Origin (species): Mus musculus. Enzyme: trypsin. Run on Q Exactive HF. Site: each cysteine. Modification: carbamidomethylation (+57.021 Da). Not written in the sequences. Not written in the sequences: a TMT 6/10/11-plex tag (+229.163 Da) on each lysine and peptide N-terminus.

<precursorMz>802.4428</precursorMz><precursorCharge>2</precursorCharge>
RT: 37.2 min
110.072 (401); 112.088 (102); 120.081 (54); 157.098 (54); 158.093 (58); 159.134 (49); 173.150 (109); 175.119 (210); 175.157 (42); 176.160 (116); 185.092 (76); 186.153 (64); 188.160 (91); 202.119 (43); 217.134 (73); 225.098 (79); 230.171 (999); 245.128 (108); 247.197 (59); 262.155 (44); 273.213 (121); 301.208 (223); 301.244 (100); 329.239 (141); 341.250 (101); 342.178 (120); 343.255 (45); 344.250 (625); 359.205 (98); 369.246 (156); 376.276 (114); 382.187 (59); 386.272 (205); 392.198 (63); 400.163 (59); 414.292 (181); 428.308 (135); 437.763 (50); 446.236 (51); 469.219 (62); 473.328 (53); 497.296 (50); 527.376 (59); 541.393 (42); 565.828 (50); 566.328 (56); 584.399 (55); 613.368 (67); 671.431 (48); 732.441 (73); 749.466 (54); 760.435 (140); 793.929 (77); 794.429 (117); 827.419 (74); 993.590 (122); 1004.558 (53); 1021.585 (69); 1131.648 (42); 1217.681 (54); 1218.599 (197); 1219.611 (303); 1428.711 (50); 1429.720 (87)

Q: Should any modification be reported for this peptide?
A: No, nothing to report.

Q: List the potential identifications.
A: RPFFPFHSPSR
Estimated confidence: secure

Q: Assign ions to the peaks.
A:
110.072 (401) [imm(H)]; 112.088 (102) [imm(R-NH3)]; 120.081 (54) [imm(F)]; 157.098 (54) [?]; 158.093 (58) [y(1)-NH3]; 159.134 (49) [?]; 173.150 (109) [?]; 175.119 (210) [y(1)]; 175.157 (42) [?]; 176.160 (116) [?]; 185.092 (76) [?]; 186.153 (64) [?]; 188.160 (91) [?]; 202.119 (43) [?]; 217.134 (73) [?]; 225.098 (79) [?]; 230.171 (999) [tag ion]; 245.128 (108) [y(2)-NH3]; 247.197 (59) [?]; 262.155 (44) [y(2)]; 273.213 (121) [?]; 301.208 (223) [?]; 301.244 (100) [?]; 329.239 (141) [?]; 341.250 (101) [?]; 342.178 (120) [y(3)-NH3]; 343.255 (45) [?]; 344.250 (625) [?]; 359.205 (98) [y(3)]; 369.246 (156) [?]; 376.276 (114) [?]; 382.187 (59) [internal PFH]; 386.272 (205) [b(1)]; 392.198 (63) [internal PFF]; 400.163 (59) [?]; 414.292 (181) [?]; 428.308 (135) [?]; 437.763 (50) [b(5)++]; 446.236 (51) [y(4)]; 469.219 (62) [internal PFHS]; 473.328 (53) [?]; 497.296 (50) [?]; 527.376 (59) [?]; 541.393 (42) [?]; 565.828 (50) [?]; 566.328 (56) [?]; 584.399 (55) [?]; 613.368 (67) [b(3)-NH3]; 671.431 (48) [?]; 732.441 (73) [?]; 749.466 (54) [?]; 760.435 (140) [b(4)-NH3]; 793.929 (77) [parent-NH3++]; 794.429 (117) [parent-NH3++ iso1]; 827.419 (74) [y(7)]; 993.590 (122) [a(6)]; 1004.558 (53) [b(6)-NH3]; 1021.585 (69) [b(6)]; 1131.648 (42) [?]; 1217.681 (54) [?]; 1218.599 (197) [y(10)]; 1219.611 (303) [?]; 1428.711 (50) [?]; 1429.720 (87) [?]

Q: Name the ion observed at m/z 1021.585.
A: m/z 1021.585 corresponds to b(6), i.e. the first 6 residues (RPFFPF), charge 1+.

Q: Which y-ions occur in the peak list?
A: y1, y2, y3, y4, y7 and y10.

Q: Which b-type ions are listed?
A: b1, b5 and b6.